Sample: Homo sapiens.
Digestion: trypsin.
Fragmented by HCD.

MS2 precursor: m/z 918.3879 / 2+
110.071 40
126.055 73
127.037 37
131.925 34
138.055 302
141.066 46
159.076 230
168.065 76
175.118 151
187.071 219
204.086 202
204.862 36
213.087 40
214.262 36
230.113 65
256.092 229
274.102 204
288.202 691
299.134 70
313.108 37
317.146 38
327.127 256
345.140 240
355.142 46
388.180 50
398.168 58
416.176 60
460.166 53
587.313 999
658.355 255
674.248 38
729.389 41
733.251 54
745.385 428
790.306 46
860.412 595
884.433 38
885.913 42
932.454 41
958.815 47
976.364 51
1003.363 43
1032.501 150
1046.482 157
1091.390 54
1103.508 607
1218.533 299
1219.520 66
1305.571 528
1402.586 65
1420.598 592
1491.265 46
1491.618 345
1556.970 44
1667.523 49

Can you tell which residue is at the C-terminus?
The residue is arginine (R).

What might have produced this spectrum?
{"GESAADSDGWDSAPSDLR": "very high"}

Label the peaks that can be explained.
a2 (159.076), y1 (175.118), b2 (187.071), SAA internal (230.113), b3-H2O (256.092), b3 (274.102), y2 (288.202), a4 (317.146), b4-H2O (327.127), b4 (345.140), a5 (388.180), b5-H2O (398.168), b5 (416.176), y5 (587.313), y6 (658.355), b8 (733.251), y7 (745.385), y8 (860.412), b10 (976.364), y9 (1046.482), b11 (1091.390), y10 (1103.508), y11 (1218.533), y12 (1305.571), y13-H2O (1402.586), y13 (1420.598), y14 (1491.618)

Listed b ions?
b2, b3, b4, b5, b8, b10 and b11.

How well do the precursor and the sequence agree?
Using the theoretical m/z of 918.3876, one obtains an error of +0.4 ppm.

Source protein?
PHD finger protein 23 (PHF23, Q9BUL5), residues 68 to 85.

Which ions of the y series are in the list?
y1, y2, y5, y6, y7, y8, y9, y10, y11, y12, y13 and y14.